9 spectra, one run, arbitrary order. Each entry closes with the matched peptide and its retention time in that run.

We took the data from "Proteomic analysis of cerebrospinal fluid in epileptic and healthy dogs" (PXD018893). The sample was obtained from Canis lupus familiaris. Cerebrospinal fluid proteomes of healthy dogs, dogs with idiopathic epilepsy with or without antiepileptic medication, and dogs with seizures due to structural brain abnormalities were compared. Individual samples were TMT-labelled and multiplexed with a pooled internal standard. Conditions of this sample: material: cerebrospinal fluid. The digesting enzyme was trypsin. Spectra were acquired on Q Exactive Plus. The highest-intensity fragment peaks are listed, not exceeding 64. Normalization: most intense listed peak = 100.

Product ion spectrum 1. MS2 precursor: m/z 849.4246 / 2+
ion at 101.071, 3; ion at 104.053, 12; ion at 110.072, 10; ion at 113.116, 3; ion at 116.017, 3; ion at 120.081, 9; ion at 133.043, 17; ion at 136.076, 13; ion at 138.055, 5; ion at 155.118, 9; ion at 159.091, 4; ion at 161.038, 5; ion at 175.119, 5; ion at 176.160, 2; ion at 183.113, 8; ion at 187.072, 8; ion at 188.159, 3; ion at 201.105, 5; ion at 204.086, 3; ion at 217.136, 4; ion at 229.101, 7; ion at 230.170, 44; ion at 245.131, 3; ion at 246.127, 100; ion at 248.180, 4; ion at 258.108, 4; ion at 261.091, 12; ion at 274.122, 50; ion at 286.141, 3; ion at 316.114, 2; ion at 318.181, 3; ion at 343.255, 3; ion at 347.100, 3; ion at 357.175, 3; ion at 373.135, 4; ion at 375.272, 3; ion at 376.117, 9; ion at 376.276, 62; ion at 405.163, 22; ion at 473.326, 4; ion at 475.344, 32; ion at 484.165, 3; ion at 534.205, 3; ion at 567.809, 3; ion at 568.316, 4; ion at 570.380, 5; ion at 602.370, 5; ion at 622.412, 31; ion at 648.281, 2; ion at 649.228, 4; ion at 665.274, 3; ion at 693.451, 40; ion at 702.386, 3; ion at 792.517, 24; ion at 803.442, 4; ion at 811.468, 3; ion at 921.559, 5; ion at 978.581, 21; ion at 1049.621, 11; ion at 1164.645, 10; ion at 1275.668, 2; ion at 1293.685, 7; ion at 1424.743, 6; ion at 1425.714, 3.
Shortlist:
1. C[+57.0215]LMEDAGEVAFVK[+229.1629]: near certain, 99%
What each peak is:
104.053  immonium M
120.081  immonium F
133.043  a1
187.072  int DA
217.136  int LM-28
230.170  intact tag
245.131  int LM
246.127  a2
258.108  int AGE
261.091  int ME
274.122  b2
286.141  int GEV
316.114  int EDA
318.181  int VAF
357.175  int AGEV
373.135  int EDAG
376.117  int MED
376.276  y1
405.163  b3
475.344  y2
534.205  b4
622.412  y3
649.228  b5
693.451  y4
792.517  y5
921.559  y6
978.581  y7
1049.621  y8
1164.645  y9
1275.668  y10-18
1293.685  y10
Recorded at 90.2 min

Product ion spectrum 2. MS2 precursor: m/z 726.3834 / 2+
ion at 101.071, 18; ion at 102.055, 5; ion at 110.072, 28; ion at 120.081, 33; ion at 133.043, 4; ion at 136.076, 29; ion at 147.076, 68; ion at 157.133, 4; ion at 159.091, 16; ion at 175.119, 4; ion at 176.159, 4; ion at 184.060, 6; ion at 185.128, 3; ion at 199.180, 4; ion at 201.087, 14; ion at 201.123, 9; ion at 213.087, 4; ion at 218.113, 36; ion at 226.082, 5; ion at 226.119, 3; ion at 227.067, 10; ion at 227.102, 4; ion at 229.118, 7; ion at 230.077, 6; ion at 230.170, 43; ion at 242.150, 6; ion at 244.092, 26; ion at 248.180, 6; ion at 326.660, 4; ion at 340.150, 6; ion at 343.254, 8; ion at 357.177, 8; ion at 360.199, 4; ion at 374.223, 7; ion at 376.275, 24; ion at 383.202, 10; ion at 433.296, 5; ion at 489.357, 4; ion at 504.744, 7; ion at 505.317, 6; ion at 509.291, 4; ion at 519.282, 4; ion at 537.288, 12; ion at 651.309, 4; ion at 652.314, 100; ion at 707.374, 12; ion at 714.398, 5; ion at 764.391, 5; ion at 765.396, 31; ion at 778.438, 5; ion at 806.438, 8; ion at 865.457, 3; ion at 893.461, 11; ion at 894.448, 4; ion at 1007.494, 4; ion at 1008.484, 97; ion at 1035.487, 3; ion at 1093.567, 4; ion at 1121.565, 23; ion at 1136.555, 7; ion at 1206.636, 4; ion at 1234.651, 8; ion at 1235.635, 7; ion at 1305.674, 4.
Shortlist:
1. [+229.1629]-GSYDLQDLLAQ: near certain, 99%
What each peak is:
101.071  immonium Q
136.076  immonium Y
147.076  y1
157.133  int LA-28
185.128  int LA
201.087  y2-17
201.123  int DL-28
218.113  y2
229.118  int DL
230.170  intact tag
242.150  int LQ
244.092  int QD
357.177  int DLQ
374.223  b2
509.291  a3
537.288  b3
652.314  b4
765.396  b5
865.457  a6
893.461  b6
1008.484  b7
1093.567  a8
1121.565  b8
1234.651  b9
Recorded at 110.0 min

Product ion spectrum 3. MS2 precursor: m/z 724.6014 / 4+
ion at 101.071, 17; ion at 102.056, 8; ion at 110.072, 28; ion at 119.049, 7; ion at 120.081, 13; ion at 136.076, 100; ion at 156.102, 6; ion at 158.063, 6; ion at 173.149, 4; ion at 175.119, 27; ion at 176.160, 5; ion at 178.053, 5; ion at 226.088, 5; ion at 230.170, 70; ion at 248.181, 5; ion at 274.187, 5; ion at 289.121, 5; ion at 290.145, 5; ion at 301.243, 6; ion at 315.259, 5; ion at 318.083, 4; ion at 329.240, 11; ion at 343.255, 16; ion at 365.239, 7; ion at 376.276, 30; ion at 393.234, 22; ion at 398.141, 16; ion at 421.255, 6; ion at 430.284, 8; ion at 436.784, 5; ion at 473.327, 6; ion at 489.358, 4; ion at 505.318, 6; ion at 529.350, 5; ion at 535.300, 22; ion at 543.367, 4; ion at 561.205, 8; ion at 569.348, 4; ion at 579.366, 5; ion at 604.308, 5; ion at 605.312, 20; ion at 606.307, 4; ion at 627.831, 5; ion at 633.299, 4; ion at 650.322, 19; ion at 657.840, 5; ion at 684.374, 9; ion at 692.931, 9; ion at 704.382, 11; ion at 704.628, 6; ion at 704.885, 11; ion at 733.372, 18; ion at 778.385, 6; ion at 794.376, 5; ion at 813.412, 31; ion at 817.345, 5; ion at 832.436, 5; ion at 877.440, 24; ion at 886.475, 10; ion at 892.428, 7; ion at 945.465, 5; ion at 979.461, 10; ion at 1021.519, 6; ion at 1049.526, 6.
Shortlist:
1. [+229.1629]-YPDQVYYRPVDQYSNQN[+0.9840]NFVR: very likely, 95%
2. [+229.1629]-YPDQVYYRPVDQYSNQNN[+0.9840]FVR: long shot, 5%
Positional isomers that this scan does not fully resolve.
What each peak is, assuming the first:
101.071  immonium Q
120.081  immonium F
136.076  immonium Y
175.119  y1
230.170  intact tag
274.187  y2
365.239  a1
393.234  b1
421.255  y3
535.300  y4
605.312  b3
633.299  y5-17
650.322  y5
657.840  b8(2+)
733.372  b4
778.385  y6
813.412  b11(2+)
832.436  b5
877.440  b12(2+)
892.428  y7
979.461  y8
Recorded at 82.3 min

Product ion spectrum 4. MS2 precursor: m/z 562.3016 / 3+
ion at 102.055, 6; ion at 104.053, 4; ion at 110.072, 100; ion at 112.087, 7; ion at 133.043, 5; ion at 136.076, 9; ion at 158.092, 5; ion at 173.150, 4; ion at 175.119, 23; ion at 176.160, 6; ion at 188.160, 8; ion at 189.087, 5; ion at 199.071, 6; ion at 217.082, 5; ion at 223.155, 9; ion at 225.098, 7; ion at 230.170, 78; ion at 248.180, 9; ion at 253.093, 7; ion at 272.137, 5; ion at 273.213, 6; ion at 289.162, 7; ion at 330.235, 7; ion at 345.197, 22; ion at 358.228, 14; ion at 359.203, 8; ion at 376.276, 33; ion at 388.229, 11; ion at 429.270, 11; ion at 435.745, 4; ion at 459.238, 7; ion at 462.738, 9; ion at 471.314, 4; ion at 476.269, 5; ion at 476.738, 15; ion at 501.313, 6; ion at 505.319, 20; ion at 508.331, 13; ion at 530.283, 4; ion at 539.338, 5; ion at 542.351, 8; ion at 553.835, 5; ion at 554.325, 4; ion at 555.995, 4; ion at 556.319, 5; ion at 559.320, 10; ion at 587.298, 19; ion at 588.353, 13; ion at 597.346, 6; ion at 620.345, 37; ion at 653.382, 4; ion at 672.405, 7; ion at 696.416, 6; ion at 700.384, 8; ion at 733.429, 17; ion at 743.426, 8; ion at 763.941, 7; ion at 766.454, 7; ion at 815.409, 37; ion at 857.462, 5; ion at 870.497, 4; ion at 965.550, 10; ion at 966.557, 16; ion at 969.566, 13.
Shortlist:
1. [+229.1629]-N[+0.9840]NQIDHIDEK[+229.1629]: near certain, 98%
What each peak is:
102.055  immonium E
110.072  immonium H
225.098  int DH-28
230.170  intact tag
253.093  int DH
345.197  b1
376.276  y1
435.745  y5(2+)
459.238  b2
476.738  b6(2+)
505.319  y2
587.298  b3
620.345  y3
700.384  b4
733.429  y4
815.409  b5
Recorded at 61.0 min

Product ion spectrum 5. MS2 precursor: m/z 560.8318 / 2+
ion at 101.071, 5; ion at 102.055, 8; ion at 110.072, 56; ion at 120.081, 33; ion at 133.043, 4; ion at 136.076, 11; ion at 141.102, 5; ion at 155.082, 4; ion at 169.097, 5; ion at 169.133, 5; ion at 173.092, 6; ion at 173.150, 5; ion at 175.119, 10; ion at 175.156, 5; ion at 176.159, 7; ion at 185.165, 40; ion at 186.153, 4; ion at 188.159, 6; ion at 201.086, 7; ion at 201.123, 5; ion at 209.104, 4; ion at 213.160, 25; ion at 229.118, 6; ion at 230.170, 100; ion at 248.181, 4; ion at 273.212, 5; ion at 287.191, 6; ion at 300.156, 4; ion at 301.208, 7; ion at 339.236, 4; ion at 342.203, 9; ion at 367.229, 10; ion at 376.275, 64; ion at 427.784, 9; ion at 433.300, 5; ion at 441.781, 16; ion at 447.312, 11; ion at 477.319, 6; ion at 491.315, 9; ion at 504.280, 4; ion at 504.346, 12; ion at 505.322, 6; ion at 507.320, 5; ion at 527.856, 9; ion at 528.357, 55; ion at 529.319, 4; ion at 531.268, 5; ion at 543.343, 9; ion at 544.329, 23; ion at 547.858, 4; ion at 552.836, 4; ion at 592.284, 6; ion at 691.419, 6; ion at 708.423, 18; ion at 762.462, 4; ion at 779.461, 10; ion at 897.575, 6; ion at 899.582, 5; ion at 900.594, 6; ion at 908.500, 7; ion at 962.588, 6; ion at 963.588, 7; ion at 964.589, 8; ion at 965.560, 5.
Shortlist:
1. LVEAFGGAK[+229.1629]: near certain, 99%
What each peak is:
102.055  immonium E
120.081  immonium F
185.165  a2
213.160  b2
230.170  intact tag
300.156  int VEA
342.203  b3
376.275  y1
447.312  y2
543.343  y4-18
544.329  y4-17
708.423  y5
779.461  y6
908.500  y7
Recorded at 66.0 min

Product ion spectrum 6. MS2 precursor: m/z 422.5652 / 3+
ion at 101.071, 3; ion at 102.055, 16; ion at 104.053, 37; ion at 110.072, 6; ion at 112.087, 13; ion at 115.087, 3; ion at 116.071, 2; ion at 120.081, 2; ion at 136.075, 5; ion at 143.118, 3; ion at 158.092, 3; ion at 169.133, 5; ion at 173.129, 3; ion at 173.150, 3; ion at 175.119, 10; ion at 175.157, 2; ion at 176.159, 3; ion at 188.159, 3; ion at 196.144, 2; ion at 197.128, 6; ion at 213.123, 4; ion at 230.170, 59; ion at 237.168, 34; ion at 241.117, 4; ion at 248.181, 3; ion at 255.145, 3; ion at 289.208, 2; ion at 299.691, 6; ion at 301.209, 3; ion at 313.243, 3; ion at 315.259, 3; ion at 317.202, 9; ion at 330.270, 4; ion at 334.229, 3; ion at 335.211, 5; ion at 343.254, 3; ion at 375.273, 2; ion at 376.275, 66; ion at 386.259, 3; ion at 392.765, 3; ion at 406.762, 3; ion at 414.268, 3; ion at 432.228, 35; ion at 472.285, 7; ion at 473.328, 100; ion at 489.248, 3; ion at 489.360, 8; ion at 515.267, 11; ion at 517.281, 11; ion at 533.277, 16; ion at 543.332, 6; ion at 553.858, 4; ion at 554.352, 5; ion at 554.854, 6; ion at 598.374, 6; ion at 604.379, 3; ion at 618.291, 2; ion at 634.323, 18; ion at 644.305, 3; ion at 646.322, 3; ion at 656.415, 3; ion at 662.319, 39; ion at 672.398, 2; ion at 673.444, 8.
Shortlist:
1. [+229.1629]-SN[+0.9840]TEMPK[+229.1629]: near certain, 99%
What each peak is:
102.055  immonium E
104.053  immonium M
230.170  intact tag
237.168  y2(2+)
289.208  a1
317.202  b1
376.275  y1
432.228  b2
473.328  y2
515.267  b3-18
533.277  b3
634.323  a4
644.305  b4-18
662.319  b4
Recorded at 57.9 min

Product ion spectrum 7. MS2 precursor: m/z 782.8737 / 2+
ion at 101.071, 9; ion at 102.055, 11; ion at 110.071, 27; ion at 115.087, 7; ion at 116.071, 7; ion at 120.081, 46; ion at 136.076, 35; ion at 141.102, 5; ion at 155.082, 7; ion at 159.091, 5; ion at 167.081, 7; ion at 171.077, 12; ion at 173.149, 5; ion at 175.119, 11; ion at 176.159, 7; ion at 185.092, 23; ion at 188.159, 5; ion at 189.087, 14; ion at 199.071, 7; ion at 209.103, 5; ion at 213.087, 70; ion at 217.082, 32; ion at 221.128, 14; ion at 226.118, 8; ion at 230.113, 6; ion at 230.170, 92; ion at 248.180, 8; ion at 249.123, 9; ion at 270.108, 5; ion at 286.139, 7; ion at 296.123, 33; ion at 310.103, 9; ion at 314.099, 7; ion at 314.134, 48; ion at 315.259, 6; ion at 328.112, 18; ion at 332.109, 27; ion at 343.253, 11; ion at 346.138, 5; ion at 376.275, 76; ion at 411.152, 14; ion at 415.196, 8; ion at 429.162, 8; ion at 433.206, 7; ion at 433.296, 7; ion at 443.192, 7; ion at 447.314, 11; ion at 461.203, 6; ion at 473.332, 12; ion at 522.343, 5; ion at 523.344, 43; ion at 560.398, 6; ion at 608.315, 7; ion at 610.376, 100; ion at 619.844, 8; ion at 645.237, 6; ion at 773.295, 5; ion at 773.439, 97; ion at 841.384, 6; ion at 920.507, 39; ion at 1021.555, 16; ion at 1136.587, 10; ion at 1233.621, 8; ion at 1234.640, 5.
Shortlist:
1. TDDPDTFYSFK[+229.1629]: near certain, 99%
What each peak is:
120.081  immonium F
136.076  immonium Y
185.092  int DP-28
189.087  a2
199.071  b2-18
213.087  int DP
217.082  b2
221.128  int TF-28
230.170  intact tag
249.123  int TF
296.123  int PDT-18
314.099  b3-18
314.134  int PDT
328.112  int DDP
332.109  b3
376.275  y1
411.152  b4-18
429.162  b4
461.203  int PDTF
523.344  y2
608.315  y8-18(2+)
610.376  y3
645.237  b6
773.439  y4
920.507  y5
1021.555  y6
1136.587  y7
Recorded at 86.2 min

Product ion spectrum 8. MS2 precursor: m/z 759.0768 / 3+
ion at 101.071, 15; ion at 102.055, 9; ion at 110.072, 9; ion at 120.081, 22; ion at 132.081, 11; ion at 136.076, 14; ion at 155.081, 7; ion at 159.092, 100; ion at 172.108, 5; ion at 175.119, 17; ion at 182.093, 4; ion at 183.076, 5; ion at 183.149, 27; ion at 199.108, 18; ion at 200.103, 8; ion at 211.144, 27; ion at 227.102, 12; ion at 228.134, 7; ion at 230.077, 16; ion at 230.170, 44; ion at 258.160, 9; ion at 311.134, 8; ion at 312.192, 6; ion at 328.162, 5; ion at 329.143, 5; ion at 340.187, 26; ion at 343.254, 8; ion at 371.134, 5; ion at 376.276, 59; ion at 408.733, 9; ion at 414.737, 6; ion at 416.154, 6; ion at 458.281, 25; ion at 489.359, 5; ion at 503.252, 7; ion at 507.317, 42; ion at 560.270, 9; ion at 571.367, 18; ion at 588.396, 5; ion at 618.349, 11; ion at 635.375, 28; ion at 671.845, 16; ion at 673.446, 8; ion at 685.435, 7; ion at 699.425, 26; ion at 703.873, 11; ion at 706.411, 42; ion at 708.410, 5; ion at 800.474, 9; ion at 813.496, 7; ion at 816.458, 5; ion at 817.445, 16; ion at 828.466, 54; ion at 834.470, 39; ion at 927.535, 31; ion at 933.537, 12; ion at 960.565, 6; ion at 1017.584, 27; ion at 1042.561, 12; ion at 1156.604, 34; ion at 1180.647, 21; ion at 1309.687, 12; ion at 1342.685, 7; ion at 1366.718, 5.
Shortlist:
1. [+229.1629]-LDLQEVN[+0.9840]NWVQAQMK[+229.1629]: near certain, 98%
What each peak is:
101.071  immonium Q
102.055  immonium E
159.092  immonium W
172.108  int QA-28
200.103  int QA
228.134  int VQ
230.077  int N[+0.9840]N
230.170  intact tag
328.162  int QAQ
329.143  int VN[+0.9840]N
343.254  b1
376.276  y1
416.154  int N[+0.9840]NW
458.281  b2
507.317  y2
571.367  b3
618.349  y3-17
635.375  y3
699.425  b4
706.411  y4
800.474  a5
817.445  y5-17
828.466  b5
834.470  y5
927.535  b6
933.537  y6
1042.561  b7
1156.604  b8
1342.685  b9
Recorded at 101.8 min

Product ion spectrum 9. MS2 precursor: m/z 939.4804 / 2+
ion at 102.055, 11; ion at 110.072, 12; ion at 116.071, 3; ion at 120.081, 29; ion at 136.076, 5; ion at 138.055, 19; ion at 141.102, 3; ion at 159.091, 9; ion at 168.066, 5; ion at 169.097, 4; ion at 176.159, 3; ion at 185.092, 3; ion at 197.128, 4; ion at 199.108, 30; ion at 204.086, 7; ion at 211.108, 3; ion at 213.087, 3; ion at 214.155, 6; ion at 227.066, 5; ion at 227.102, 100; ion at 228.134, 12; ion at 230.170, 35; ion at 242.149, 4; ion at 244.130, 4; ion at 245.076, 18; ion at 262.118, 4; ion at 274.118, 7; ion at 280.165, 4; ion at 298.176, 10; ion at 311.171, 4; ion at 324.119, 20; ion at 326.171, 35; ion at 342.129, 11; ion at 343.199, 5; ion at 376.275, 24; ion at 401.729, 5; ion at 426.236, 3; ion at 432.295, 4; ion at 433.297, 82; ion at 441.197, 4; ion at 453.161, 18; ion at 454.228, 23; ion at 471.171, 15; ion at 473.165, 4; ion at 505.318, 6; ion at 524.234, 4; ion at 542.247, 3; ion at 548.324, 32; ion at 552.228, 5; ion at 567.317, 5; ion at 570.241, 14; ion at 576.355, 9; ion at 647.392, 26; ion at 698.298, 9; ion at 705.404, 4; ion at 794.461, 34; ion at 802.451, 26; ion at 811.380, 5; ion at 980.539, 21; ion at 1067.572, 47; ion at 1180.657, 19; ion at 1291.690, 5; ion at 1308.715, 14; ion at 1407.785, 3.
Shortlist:
1. EDPEVQISWFVDGK[+229.1629]: near certain, 99%
What each peak is:
102.055  a1
120.081  immonium F
159.091  immonium W
185.092  int DP-28
199.108  int PE-28
213.087  int DP
214.155  int QI-28
227.066  b2-18
227.102  int PE
228.134  int VQ
230.170  intact tag
242.149  int QI
245.076  b2
274.118  int SW
324.119  b3-18
326.171  int PEV
342.129  b3
376.275  y1
433.297  y2
441.197  int DPEV
453.161  b4-18
454.228  int PEVQ
471.171  b4
542.247  a5
548.324  y3
552.228  b5-18
567.317  int PEVQI
570.241  b5
647.392  y4
698.298  b6
794.461  y5
811.380  b7
980.539  y6
1067.572  y7
1180.657  y8
1291.690  y9-17
1308.715  y9
1407.785  y10
Recorded at 106.5 min